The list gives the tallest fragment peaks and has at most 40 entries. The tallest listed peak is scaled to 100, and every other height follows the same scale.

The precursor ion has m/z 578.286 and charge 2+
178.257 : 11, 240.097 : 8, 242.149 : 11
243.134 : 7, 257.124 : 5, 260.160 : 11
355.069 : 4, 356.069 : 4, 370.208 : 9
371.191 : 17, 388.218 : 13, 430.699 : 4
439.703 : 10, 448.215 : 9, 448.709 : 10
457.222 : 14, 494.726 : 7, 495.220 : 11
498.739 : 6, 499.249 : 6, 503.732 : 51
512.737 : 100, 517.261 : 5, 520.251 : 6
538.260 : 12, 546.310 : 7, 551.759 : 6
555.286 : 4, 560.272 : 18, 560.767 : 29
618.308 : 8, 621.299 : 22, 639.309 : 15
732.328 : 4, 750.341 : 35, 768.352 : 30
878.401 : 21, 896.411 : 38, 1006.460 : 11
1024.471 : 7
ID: EASHITEQQL - 99%
Modifications: none | Formula: C48H78N14O19 | Monoisotopic mass: 1154.5568 Da | Cleavages seen: 5 of 9 | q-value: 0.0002 | Protein's organism: Homo sapiens | Neutral mass: 1154.557 Da | Stretches of unproven order: E1-I5
Interpreted peaks: 242.149 is y2-H2O+, 243.134 is y2-NH3+, 257.124 is QQ internal, 260.160 is y2+, 370.208 is y3-H2O+, 371.191 is y3-NH3+, 388.218 is y3+, 439.703 is b8-H2O++, 448.709 is b8++, 499.249 is y4-H2O+, 503.732 is b9-H2O++, 512.737 is b9++, 517.261 is y4+, 520.251 is b5-H2O+, 538.260 is b5+, 618.308 is y5+, 621.299 is b6-H2O+, 639.309 is b6+, 750.341 is b7-H2O+, 768.352 is b7+, 878.401 is b8-H2O+, 896.411 is b8+, 1006.460 is b9-H2O+, 1024.471 is b9+

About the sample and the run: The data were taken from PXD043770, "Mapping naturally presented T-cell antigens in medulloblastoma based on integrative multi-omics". Organism(s): Homo sapiens. Experimental condition: material: brain tumor tissue; clinical group: medulloblastoma; extract: HLA class I immunoprecipitation (W6/32). Data were acquired on peptides that had not been treated with a protease. Tandem mass spectra were obtained on Orbitrap Fusion Lumos by means of CID fragmentation.